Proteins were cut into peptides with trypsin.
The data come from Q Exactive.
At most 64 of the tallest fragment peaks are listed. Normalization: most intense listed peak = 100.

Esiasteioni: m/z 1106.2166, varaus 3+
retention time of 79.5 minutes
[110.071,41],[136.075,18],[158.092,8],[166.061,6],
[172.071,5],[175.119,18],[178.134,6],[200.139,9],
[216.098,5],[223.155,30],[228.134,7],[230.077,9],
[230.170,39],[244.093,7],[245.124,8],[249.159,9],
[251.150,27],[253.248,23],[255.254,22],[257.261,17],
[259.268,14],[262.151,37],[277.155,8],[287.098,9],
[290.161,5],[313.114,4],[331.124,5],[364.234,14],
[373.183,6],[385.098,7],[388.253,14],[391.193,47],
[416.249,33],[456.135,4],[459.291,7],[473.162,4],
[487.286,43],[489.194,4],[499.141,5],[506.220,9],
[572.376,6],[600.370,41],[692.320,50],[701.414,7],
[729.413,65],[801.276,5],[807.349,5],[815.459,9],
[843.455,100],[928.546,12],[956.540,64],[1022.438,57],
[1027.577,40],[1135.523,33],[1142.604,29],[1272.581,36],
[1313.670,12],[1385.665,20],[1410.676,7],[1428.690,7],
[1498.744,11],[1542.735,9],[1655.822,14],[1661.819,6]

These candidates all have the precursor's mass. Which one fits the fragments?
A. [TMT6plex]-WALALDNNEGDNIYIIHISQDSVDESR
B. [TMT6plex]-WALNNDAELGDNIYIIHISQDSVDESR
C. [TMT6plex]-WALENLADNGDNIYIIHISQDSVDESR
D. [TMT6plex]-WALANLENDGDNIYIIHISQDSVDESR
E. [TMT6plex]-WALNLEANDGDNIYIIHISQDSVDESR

Option: C; peptide: [TMT6plex]-WALENLADNGDNIYIIHISQDSVDESR.

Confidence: firm, 99%
Labelled peaks: immonium H (110.07) | immonium Y (136.08) | y1-NH3 (158.09) | int. NG (172.07) | y1 (175.12) | int. NL-CO (200.14) | int. SQ (216.10) | int. IH-CO (223.16) | int. NL (228.13) | int. DN (230.08) | intact tag (230.17) | int. EN (244.09) | y2-NH3 (245.12) | int. IY-CO (249.16) | int. IH (251.15) | y2 (262.15) | int. IY (277.16) | int. DNG (287.10) | int. SQD-H2O (313.11) | int. SQD (331.12) | int. IIH (364.23) | y3-H2O (373.18) | a1 (388.25) | y3 (391.19) | b1 (416.25) | a2 (459.29) | b2 (487.29) | y4-NH3 (489.19) | y4 (506.22) | a3 (572.38) | b3 (600.37) | y6 (692.32) | a4 (701.41) | b4 (729.41) | y7 (807.35) | a5 (815.46) | b5 (843.46) | a6 (928.55) | b6 (956.54) | y9 (1022.44) | b7 (1027.58) | y10 (1135.52) | b8 (1142.60) | y11 (1272.58) | b10 (1313.67) | y12 (1385.67) | b11-H2O (1410.68) | b11 (1428.69) | y13 (1498.74) | b12 (1542.74) | b13 (1655.82) | y14 (1661.82)